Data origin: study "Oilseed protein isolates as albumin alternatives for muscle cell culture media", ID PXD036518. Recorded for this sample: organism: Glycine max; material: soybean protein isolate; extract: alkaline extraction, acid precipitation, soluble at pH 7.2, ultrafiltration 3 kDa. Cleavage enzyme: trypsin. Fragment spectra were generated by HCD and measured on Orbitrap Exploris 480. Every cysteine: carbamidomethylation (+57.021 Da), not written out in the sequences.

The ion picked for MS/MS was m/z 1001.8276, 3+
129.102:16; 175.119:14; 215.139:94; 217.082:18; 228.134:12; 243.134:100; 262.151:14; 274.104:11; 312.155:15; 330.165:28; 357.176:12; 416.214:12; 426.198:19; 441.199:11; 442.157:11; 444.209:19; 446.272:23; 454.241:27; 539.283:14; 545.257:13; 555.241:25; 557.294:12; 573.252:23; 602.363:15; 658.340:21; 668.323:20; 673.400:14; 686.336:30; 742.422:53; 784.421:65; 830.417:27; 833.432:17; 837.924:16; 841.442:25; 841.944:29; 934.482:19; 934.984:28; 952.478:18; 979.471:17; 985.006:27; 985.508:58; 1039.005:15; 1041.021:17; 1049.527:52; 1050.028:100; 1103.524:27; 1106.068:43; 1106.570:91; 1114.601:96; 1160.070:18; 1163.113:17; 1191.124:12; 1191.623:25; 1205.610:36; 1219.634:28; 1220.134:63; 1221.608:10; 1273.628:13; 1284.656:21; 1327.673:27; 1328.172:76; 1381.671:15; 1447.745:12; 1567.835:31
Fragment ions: 175.119 (y1 +R), 262.151 (y2 +S), 446.272 (y4 +AL), 602.363 (y6 +GV), 673.400 (y7 +A), 833.432 (y8 +C), 1205.610 (y11 +PFQ), 1447.745 (y13 +NK), 837.924 (y15^2 +P[+15.9949]N), 243.134 (b2 +IE), 330.165 (b3 +S), 573.252 (b6 +EGG), 686.336 (b7 +L), 979.471 (y17-NH3^2), 312.155 (b3-H2O), 441.199 (b4-H2O), 555.241 (b6-H2O), 668.323 (b7-H2O), 215.139 (a2), 545.257 (a6), 658.340 (a7), 228.134 (int(GGL)), 274.104 (int(SEG)), 357.176 (int(EGGL)), 454.241 (int(NNKP))
Proposed peptide: IESEGGLIETWNP[+15.9949]NNKPFQCAGVALSR [possible] / IESEGGLIETW[+15.9949]NPNNKPFQCAGVALSR [unlikely]
Positional isomers that this scan does not fully resolve.
Observed mass: 3002.461 Da